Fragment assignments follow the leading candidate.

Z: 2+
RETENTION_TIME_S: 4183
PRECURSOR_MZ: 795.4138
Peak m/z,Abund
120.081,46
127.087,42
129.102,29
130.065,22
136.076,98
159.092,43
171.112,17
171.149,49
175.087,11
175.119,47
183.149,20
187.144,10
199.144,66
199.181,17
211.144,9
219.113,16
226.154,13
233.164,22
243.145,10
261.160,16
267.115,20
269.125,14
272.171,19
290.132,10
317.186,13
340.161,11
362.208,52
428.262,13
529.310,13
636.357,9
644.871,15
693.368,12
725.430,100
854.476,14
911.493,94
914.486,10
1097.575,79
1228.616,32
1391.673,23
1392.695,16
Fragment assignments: 175.119 = y1; 428.262 = y4; 529.310 = y5; 725.430 = y7; 854.476 = y8; 911.493 = y9; 1097.575 = y10; 1228.616 = y11; 1391.673 = y12; 199.144 = b2; 362.208 = b3; 171.149 = a2; 136.076 = imm(Y); 159.092 = imm(W)
Plausible peptides:
- VVYMWGEPVTGPVR | near certain, 99%
Error: +3.7 ppm
Bonds covered: 9 of 13
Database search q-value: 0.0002
Neutral mass: 1588.813 Da

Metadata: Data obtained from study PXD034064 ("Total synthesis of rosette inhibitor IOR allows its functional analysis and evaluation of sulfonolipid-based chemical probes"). The sample was digested using trypsin.